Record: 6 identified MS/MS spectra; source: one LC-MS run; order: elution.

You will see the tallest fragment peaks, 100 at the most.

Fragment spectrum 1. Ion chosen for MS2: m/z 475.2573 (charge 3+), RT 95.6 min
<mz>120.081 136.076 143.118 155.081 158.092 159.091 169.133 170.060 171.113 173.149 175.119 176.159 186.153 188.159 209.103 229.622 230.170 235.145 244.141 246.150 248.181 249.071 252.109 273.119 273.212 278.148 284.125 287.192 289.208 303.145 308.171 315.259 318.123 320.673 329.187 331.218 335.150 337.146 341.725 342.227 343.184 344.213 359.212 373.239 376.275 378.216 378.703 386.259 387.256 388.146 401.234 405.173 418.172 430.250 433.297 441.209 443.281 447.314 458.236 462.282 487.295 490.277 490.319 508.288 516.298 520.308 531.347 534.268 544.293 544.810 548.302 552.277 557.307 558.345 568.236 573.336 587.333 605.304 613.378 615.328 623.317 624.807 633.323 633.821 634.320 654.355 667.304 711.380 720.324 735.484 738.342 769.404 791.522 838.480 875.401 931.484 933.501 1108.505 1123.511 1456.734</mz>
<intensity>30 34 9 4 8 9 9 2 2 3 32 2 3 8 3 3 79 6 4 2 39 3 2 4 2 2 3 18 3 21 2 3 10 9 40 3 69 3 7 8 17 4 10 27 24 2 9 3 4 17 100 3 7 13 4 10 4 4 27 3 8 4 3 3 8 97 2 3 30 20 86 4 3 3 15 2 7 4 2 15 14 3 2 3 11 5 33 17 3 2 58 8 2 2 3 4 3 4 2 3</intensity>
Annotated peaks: 175.119 [y1], 458.236 [y4], 229.622 [y4^2+], 557.307 [y5], 654.355 [y6], 711.380 [y7], 359.212 [b1], 430.250 [b2], 544.293 [b3], 615.328 [b4], 769.404 [b6], 158.092 [y1-NH3], 441.209 [y4-NH3], 331.218 [a1], 516.298 [a3], 587.333 [a4], 230.170 [whole tag]
Ranking:
1) [TMT6plex]-EANAPGPVPGER at M+1, probability 90%

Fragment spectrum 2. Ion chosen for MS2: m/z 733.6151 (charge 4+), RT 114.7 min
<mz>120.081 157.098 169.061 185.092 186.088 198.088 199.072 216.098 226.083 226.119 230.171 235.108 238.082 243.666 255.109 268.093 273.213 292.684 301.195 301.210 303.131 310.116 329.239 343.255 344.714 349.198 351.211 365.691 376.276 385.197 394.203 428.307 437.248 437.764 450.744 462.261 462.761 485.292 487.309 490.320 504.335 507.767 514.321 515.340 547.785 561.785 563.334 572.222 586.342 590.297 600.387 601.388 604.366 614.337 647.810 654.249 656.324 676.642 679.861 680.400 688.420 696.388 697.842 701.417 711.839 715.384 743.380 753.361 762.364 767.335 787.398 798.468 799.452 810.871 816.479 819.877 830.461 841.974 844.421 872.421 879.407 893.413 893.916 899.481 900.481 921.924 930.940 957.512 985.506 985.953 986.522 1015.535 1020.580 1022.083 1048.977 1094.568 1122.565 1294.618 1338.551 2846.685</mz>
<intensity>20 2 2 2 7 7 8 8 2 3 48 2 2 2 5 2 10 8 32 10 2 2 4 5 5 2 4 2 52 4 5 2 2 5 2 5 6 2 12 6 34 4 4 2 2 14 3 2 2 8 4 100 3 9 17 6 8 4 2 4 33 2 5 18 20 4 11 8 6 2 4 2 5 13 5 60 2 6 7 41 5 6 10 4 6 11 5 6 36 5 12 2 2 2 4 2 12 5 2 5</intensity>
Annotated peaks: 376.276 [y1], 504.335 [y2], 601.388 [y3], 301.195 [y3^2+], 688.420 [y4], 344.714 [y4^2+], 816.479 [y5], 301.210 [b1], 485.292 [b3], 614.337 [b4], 743.380 [b5], 872.421 [b6], 985.506 [b7], 1122.565 [b8], 561.785 [b8^2+], 590.297 [b9^2+], 1294.618 [b10], 647.810 [b10^2+], 711.839 [b11^2+], 762.364 [b12^2+], 819.877 [b13^2+], 893.413 [b14^2+], 921.924 [b15^2+], 985.953 [b16^2+], 487.309 [y2-NH3], 292.684 [y3-NH3^2+], 798.468 [y5-H2O], 799.452 [y5-NH3], 753.361 [b12-H2O^2+], 810.871 [b13-H2O^2+], 1048.977 [b18-H2O^2+], 273.213 [a1], 586.342 [a4], 715.384 [a5], 844.421 [a6], 957.512 [a7], 1094.568 [a8], 157.098 [PS-CO internal], 185.092 [PS internal], 186.088 [GQ internal], 198.088 [SQ-H2O internal], 216.098 [SQ internal], 226.119 [PQ internal], 303.131 [SQS internal], 310.116 [HGD internal], 572.222 [PSEEE internal], 120.081 [imm. F], 230.171 [whole tag], 893.916 [b14^2+ 13C]
Ranking:
1) [TMT6plex]-APSEEELHGDQTDFGQGSQSPQK[TMT6plex] at M+1, probability 90%

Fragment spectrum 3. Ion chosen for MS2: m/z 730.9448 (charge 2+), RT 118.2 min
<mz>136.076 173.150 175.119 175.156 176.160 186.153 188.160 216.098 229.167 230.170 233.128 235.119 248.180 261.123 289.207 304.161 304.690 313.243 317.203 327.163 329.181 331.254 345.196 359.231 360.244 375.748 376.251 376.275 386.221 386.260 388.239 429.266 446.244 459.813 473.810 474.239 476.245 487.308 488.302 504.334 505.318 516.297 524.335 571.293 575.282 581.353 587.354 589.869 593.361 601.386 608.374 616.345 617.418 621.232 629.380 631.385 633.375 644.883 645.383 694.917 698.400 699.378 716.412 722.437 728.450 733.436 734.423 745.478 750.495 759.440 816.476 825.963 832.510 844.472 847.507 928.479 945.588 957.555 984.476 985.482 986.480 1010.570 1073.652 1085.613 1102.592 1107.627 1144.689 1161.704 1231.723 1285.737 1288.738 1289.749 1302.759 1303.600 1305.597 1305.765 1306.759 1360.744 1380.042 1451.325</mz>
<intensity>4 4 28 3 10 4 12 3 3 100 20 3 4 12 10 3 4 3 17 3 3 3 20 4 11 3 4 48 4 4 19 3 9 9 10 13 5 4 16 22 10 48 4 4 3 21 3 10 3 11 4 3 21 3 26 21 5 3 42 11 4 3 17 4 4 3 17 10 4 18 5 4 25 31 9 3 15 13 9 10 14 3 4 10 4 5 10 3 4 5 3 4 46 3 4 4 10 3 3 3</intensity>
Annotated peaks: 376.275 [y1], 504.334 [y2], 617.418 [y3], 745.478 [y4], 832.510 [y5], 945.588 [y6], 1073.652 [y7], 1144.689 [y8], 317.203 [b1], 388.239 [b2], 516.297 [b3], 629.380 [b4], 716.412 [b5], 844.472 [b6], 957.555 [b7], 1085.613 [b8], 487.308 [y2-NH3], 728.450 [y4-NH3], 698.400 [b5-H2O], 289.207 [a1], 360.244 [a2], 488.302 [a3], 601.386 [a4], 816.476 [a6], 722.437 [p-NH3^2+], 329.181 [QLS internal], 230.170 [whole tag]
Ranking:
1) [TMT6plex]-SAQLSQLQK[TMT6plex], probability 99%

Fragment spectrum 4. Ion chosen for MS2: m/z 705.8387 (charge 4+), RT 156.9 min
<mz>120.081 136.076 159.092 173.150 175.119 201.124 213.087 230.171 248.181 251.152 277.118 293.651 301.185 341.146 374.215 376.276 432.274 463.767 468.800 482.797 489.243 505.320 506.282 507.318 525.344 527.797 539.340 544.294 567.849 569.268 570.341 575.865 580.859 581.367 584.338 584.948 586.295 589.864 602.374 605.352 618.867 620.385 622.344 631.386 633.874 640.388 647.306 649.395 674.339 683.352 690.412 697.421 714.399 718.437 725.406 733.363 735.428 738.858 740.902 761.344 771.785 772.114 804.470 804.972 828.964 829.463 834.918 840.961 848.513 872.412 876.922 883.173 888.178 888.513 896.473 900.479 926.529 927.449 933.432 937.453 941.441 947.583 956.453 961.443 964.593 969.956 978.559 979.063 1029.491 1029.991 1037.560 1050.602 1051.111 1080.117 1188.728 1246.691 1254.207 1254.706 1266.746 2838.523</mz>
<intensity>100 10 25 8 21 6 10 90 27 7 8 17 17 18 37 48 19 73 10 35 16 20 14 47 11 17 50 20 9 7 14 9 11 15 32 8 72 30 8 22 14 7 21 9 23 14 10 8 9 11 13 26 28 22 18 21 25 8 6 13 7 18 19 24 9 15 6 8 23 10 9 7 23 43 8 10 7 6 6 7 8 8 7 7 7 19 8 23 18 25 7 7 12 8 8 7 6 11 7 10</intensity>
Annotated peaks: 175.119 [y1], 374.215 [y3], 489.243 [y4], 586.295 [y5], 293.651 [y5^2+], 733.363 [y6], 937.453 [y8], 251.152 [b2^2+], 876.922 [b13^2+], 584.948 [b13^3+], 941.441 [b14^2+], 969.956 [b15^2+], 569.268 [y5-NH3], 674.339 [b9-NH3^2+], 738.858 [b10-NH3^2+], 961.443 [b15-NH3^2+], 341.146 [PDQ internal], 120.081 [imm. F], 230.171 [whole tag]
Ranking:
1) [TMT6plex]-RDVVSC[Carbamidomethyl]FRDEMAGEGFFPDQAR at M+2, probability 90%

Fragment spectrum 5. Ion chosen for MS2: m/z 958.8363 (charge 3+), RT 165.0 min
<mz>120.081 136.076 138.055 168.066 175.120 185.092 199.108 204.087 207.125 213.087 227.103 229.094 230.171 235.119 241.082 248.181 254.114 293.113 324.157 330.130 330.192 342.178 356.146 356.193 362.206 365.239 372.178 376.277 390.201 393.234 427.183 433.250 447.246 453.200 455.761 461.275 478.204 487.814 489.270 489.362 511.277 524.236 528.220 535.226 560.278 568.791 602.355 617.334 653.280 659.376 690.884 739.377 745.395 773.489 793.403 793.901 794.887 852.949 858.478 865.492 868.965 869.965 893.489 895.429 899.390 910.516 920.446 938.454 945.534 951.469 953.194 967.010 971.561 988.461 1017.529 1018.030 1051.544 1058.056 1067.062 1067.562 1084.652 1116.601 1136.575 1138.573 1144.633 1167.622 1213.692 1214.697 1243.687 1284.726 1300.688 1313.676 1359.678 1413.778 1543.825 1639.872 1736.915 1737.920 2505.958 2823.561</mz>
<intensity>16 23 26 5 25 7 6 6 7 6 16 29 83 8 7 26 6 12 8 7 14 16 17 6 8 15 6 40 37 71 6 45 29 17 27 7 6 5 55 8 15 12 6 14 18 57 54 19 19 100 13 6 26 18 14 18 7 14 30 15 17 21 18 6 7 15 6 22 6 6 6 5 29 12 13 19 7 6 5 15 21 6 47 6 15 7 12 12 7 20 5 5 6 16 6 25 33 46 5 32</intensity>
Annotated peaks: 175.120 [y1], 617.334 [y5], 745.395 [y6], 858.478 [y7], 971.561 [y8], 1084.652 [y9], 1213.692 [y10], 1284.726 [y11], 1413.778 [y12], 1639.872 [y14], 1736.915 [y15], 868.965 [y15^2+], 390.201 [b1], 489.270 [b2], 602.355 [b3], 659.376 [b4], 893.489 [b6], 447.246 [b6^2+], 511.277 [b7^2+], 1136.575 [b8], 568.791 [b8^2+], 794.887 [b12^2+], 951.469 [b15^2+], 560.278 [b8-NH3^2+], 362.206 [a1], 461.275 [a2], 865.492 [a6], 185.092 [DP-CO internal], 199.108 [PE-CO internal], 207.125 [PH-CO internal], 213.087 [DP internal], 227.103 [PE internal], 235.119 [PH internal], 324.157 [PPE internal], 330.130 [EEA internal], 356.146 [PEE internal], 356.193 [LQN internal], 427.183 [PEEA internal], 453.200 [PPEE internal], 478.204 [PHQD internal], 524.236 [PPEEA internal], 653.280 [PPEEAE internal], 230.171 [whole tag], 1214.697 [y10 13C], 1737.920 [y15 13C]
Ranking:
1) [TMT6plex]-C[Carbamidomethyl]VLGPHQDPPEEAELLLQNLQSR at M+2, probability 99%

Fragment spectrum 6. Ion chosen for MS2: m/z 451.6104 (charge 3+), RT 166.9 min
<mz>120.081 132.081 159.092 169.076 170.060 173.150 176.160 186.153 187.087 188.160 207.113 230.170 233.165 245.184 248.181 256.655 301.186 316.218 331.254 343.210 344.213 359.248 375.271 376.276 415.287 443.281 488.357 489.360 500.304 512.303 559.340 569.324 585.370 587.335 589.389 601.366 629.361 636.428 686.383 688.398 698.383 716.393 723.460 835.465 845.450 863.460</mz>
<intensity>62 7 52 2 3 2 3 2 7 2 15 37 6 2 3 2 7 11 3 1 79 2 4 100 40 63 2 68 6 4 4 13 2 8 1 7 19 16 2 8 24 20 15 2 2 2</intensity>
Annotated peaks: 376.276 [y1], 489.360 [y2], 245.184 [y2^2+], 636.428 [y3], 723.460 [y4], 344.213 [b1], 443.281 [b2], 629.361 [b3], 716.393 [b4], 863.460 [b5], 359.248 [y1-NH3], 698.383 [b4-H2O], 845.450 [b5-H2O], 316.218 [a1], 415.287 [a2], 601.366 [a3], 688.398 [a4], 835.465 [a5], 120.081 [imm. F], 159.092 [imm. W], 230.170 [whole tag]
Ranking:
1) [TMT6plex]-NVWSFLK[TMT6plex] at M+1, probability 99%

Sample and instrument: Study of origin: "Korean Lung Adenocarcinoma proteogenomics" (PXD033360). Taxon: Homo sapiens. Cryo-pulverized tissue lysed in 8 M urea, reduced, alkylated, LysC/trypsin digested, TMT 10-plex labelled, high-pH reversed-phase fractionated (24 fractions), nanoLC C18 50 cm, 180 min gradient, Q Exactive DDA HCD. Recorded for this sample: material: lung tissue; clinical group: never-smoker lung adenocarcinoma without EGFR or ALK alteration; extract: tryptic peptides, high-pH reversed-phase fraction, global proteome; fraction: 8. Protease for the digest: trypsin. MS instrument: Q Exactive | fragmentation: HCD.